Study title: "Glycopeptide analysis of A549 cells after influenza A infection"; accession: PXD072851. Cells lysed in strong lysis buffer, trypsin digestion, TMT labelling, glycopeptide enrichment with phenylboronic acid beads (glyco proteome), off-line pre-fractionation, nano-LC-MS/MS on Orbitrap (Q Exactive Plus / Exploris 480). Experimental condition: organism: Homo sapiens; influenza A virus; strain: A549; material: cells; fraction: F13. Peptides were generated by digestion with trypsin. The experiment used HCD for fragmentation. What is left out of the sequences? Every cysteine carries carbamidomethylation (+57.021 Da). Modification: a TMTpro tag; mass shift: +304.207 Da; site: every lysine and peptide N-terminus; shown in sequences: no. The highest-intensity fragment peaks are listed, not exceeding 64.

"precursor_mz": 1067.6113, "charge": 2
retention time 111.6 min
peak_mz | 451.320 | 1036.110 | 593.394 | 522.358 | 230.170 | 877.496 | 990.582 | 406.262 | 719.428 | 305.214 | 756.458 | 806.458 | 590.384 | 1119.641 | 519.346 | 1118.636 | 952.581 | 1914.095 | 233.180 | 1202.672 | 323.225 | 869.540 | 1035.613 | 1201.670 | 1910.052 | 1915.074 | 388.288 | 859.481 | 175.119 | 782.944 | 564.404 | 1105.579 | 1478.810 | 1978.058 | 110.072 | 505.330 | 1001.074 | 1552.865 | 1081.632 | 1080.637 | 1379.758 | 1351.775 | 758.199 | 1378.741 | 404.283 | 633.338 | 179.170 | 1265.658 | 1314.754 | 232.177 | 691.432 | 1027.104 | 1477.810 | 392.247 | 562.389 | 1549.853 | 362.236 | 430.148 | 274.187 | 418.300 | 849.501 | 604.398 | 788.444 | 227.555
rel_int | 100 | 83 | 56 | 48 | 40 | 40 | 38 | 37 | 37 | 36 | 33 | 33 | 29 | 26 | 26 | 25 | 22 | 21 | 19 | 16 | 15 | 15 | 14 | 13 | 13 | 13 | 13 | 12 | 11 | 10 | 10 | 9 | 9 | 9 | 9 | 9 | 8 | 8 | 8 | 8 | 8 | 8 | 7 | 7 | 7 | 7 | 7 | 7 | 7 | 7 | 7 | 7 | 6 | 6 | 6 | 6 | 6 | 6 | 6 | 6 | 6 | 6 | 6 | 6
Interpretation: TLAESALQM(+15.99)LYAAK
Est. probability: 0.99
Modified residues: oxidation on M9 | Molecular formula: C83[13C]14H162N18[15N]4O28S | Calculated mass: 2133.2001 Da | Precursor mass error: +3.7 ppm | Intensity explained: 63% | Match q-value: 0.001 | Protein's organism: Homo sapiens
Matched peaks:
305.214 → whole tag
406.262 → b1
451.320 → y1
505.330 → y2-NH3
519.346 → b2
522.358 → y2
562.389 → a3
590.384 → b3
593.394 → y3
691.432 → a4
719.428 → b4
756.458 → y4
788.444 → b5-H2O
806.458 → b5
849.501 → a6
859.481 → b6-H2O
869.540 → y5
877.496 → b6
952.581 → y6-CH4SO
990.582 → b7
1035.613 → precursor-CH4SO^2
1080.637 → y7-CH4SO
1081.632 → y7-CH4SO M+1
1118.636 → b8
1119.641 → b8 M+1
1201.670 → b9-CH4SO
1202.672 → b9-CH4SO M+1
1314.754 → b10-CH4SO